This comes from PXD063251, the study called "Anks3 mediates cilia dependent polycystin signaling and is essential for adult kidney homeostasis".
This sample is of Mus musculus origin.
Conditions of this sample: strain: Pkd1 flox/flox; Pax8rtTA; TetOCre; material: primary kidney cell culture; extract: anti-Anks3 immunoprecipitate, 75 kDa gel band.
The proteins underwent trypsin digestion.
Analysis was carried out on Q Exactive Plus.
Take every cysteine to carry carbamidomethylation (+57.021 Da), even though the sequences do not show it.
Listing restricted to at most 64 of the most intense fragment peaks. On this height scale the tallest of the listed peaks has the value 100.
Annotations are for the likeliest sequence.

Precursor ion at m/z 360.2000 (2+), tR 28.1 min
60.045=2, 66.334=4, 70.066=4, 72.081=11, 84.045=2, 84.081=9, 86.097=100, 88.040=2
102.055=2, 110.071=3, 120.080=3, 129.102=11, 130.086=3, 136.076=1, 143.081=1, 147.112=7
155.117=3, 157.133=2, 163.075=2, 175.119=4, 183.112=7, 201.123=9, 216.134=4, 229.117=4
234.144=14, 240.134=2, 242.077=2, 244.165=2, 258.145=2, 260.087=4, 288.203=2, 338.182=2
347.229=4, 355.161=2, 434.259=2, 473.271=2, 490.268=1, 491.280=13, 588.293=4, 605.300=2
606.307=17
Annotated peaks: S immonium at 60.05, K-NH3 immonium at 84.08, L/I immonium at 86.10, D immonium at 88.04, y1-H2O at 129.10, y1-NH3 at 130.09, y1 at 147.11, a2 at 201.12, y2-H2O at 216.13, b2 at 229.12, y2 at 234.14, DGS-H2O internal at 242.08, a3 at 258.15, DGS internal at 260.09, y3 at 347.23, b4-H2O at 355.16, y4 at 434.26, y5-H2O at 473.27, y5 at 491.28, y6-H2O at 588.29, y6 at 606.31
Best hit: LDGSLSK [0.99]
PTMs: none | Formula: C30H54N8O12 | Calculated monoisotopic mass: 718.3861 Da | Error: -0.9 ppm | Share of listed intensity explained: 78% | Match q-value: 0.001 | Source protein: Mitochondrial inner membrane m-AAA protease component AFG3L1 (Afg3l1, Q920A7) | Location: 488-494 | Taxon: Mus musculus | Observed mass: 718.385 Da